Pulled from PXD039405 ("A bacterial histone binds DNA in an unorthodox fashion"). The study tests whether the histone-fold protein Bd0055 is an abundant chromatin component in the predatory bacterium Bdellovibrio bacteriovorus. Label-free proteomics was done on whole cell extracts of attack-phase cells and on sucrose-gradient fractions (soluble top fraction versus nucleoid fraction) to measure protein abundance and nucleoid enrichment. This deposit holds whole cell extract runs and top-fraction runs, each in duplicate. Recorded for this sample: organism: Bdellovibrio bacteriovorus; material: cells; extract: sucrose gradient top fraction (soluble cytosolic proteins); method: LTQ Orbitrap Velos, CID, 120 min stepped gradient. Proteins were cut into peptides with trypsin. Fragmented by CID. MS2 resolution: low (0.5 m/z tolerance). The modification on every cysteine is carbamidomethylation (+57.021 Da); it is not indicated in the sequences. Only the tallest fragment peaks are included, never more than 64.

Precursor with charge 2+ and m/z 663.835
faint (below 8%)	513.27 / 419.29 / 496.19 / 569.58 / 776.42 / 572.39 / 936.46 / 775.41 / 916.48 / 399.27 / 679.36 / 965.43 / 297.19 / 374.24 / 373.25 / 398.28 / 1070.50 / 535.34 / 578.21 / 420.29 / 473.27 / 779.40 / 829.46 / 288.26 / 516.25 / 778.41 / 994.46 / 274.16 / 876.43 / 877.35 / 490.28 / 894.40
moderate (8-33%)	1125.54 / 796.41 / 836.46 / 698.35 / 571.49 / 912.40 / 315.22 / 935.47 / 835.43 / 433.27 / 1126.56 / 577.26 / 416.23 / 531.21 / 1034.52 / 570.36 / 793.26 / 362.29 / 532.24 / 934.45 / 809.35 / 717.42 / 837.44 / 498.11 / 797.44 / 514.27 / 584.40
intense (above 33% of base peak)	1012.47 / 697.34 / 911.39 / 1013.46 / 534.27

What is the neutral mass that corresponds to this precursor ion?
Evaluating 2 × (m/z − 1.00728) gives 1325.655 Da.

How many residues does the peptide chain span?
It contains 12 residues.

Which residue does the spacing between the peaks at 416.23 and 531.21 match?
The gap is 114.98, which matches aspartate (D), residue mass 115.03.

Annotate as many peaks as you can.
362.29 (y3) | 433.27 (y4) | 534.27 (y5) | 697.34 (y6) | 796.41 (y7) | 911.39 (y8) | 1012.47 (y9) | 1125.54 (y10) | 315.22 (b3) | 416.23 (b4) | 531.21 (b5) | 793.26 (b7) | 965.43 (b9) | 516.25 (y5-H2O) | 679.36 (y6-H2O) | 778.41 (y7-H2O) | 779.40 (y7-NH3) | 994.46 (y9-H2O) | 297.19 (b3-H2O) | 398.28 (b4-H2O) | 399.27 (b4-NH3) | 513.27 (b5-H2O) | 514.27 (b5-NH3) | 775.41 (b7-H2O) | 776.42 (b7-NH3) | 876.43 (b8-H2O) | 535.34 (y5 13C) | 698.35 (y6 13C) | 797.44 (y7 13C) | 912.40 (y8 13C) | 1013.46 (y9 13C) | 1126.56 (y10 13C)

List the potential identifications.
NSLTDVYTATNK (0.99)

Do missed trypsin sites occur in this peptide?
Zero.